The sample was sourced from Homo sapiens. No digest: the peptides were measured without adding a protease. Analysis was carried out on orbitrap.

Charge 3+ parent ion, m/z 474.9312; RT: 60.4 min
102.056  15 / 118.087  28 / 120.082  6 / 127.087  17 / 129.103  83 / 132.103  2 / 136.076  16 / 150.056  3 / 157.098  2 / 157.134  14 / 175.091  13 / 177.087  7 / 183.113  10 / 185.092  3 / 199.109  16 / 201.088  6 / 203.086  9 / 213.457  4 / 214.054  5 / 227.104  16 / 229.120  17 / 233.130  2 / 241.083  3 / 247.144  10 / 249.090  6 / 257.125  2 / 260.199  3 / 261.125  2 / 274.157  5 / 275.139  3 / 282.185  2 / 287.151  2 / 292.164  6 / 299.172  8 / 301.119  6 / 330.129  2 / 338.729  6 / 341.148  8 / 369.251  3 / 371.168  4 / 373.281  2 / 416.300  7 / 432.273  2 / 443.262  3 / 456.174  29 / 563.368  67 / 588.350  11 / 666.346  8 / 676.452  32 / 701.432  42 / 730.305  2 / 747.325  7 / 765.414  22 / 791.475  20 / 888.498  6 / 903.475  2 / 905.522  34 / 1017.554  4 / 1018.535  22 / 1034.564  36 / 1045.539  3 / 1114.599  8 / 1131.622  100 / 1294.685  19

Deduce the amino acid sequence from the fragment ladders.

At charge 3+, a precursor m/z of 474.9312 gives a neutral mass of 1421.772 Da.

y series, read from the C-terminus, starting from water plus a proton (19.018):
y1 132.103: +113.085 = L/I
y2 260.199: +128.096 = K
y3 416.300: +156.101 = R
y4 563.368: +147.068 = F
y5 676.452: +113.084 = L/I
y6 791.475: +115.023 = D
y7 905.522: +114.047 = N
y8 1034.564: +129.042 = E
y9 1131.622: +97.058 = P
y10 1294.685: +163.063 = Y
Mass difference, last y ion to MH+: 128.09 = K

b-ion ladder, read starting at the N-terminus, from a single proton (1.007):
b2 292.164: +291.157 = a gap that may be K + Y (this step gives no order)
b 747.325: +455.161 = a stretch of undetermined residues

The matching peptide is KYPENDLFRKL; 1421.767 Da is its calculated mass. Caveat: nothing in these steps tells L from I.

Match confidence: near certain, 99%
Peak identities:
y1 +L	132.103
y2 +K	260.199
y3 +R	416.300
y4 +F	563.368
y4++	282.185
y5 +L	676.452
y5++	338.729
y6 +D	791.475
y7 +N	905.522
y8 +E	1034.564
y9 +P	1131.622
y10 +Y	1294.685
b2 +KY	292.164
b6	747.325
y7-NH3	888.498
y8-NH3	1017.554
y9-NH3	1114.599
b2-H2O	274.157
b2-NH3	275.139
b6-NH3	730.305
internal PE-CO	199.109
internal PE	227.104
internal DL	229.120
internal YP-CO	233.130
internal YP	261.125
internal PEN	341.148
internal FRK	432.273
internal PEND	456.174
imm(E)	102.056
imm(F)	120.082
imm(Y)	136.076